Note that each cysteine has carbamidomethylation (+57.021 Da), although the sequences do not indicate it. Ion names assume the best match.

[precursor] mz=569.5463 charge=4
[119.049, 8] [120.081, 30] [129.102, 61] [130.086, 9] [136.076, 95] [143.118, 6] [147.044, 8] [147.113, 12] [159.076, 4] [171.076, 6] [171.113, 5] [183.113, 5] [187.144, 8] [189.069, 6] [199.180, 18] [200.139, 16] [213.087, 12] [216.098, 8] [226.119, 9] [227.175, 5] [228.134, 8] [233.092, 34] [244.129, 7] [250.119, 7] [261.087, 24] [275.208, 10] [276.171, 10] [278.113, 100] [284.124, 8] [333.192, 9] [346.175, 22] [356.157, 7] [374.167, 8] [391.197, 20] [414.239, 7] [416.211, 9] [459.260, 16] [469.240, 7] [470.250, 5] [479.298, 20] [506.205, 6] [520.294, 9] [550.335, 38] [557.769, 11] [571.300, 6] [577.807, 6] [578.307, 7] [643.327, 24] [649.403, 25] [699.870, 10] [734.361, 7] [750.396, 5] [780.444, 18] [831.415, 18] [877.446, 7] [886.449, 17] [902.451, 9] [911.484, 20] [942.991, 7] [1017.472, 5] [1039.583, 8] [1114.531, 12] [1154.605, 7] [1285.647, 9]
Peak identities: {"147.113": "y1", "275.208": "y2", "479.298": "y4", "550.335": "y5", "649.403": "y6", "780.444": "y7", "911.484": "y8", "1039.583": "y9", "520.294": "y9++", "1154.605": "y10", "577.807": "y10++", "1285.647": "y11", "643.327": "y11++", "699.870": "y12++", "750.396": "y13++", "886.449": "y16++", "942.991": "y17++", "278.113": "b2", "391.197": "b3", "877.446": "b8", "129.102": "y1-H2O", "130.086": "y1-NH3", "261.087": "b2-NH3", "374.167": "b3-NH3", "250.119": "a2", "143.118": "internal LG-CO", "159.076": "internal GT", "171.113": "internal LG", "199.180": "internal IL-CO", "200.139": "internal NI-CO", "216.098": "internal TN", "227.175": "internal IL", "228.134": "internal NI", "244.129": "internal DK", "276.171": "internal FK", "333.192": "internal GFK", "120.081": "immonium F", "136.076": "immonium Y", "578.307": "y10++ isotope"}
Best match: YNILGTNTIMDKMMVAGFKK
Confidence: near certain, 99%
Alternative assignments: none in contention
PTMs: none | Elemental formula: C101H167N25O28S3 | Precursor mass error: -0.6 ppm | Backbone bonds with an ion: 15 of 19 | Protein match: Heterogeneous nuclear ribonucleoprotein U (HNRNPU, Q00839) | Protein positions: 525-544 | Protein's organism: Homo sapiens | Order not fixed by the main ion series: Y1-N2, G5-N7, G17-F18

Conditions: The sample was taken from Homo sapiens. Digest: trypsin. Precursors were fragmented using HCD.